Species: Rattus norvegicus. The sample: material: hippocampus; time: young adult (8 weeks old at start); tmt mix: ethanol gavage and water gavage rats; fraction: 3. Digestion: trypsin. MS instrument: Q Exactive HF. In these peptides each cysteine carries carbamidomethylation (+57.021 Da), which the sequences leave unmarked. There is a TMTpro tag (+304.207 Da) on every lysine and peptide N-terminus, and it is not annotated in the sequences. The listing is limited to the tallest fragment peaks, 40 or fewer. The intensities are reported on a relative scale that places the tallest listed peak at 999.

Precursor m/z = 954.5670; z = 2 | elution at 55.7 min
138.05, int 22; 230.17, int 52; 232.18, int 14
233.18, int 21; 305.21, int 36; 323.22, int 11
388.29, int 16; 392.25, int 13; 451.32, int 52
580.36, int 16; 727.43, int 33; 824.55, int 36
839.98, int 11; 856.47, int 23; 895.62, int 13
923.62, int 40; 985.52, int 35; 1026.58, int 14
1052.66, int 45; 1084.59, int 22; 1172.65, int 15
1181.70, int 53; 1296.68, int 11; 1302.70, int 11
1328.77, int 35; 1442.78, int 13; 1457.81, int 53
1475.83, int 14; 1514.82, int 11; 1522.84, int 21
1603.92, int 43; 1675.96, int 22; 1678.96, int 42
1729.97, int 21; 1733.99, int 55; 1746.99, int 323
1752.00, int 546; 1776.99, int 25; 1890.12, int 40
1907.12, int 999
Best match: SKVEEFEK (prob. 0.99)
Intensity explained: 18% | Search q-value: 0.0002 | Observed mass: 1907.119 Da
Assignments: y1 at 451.32; y2 at 580.36; y3 at 727.43; y4 at 856.47; y5 at 985.52; y6 at 1084.59; b1 at 392.25; b2 at 824.55; b3 at 923.62; b4 at 1052.66; b5 at 1181.70; b6 at 1328.77; b7 at 1457.81; a3 at 895.62; cleaved tag at 305.21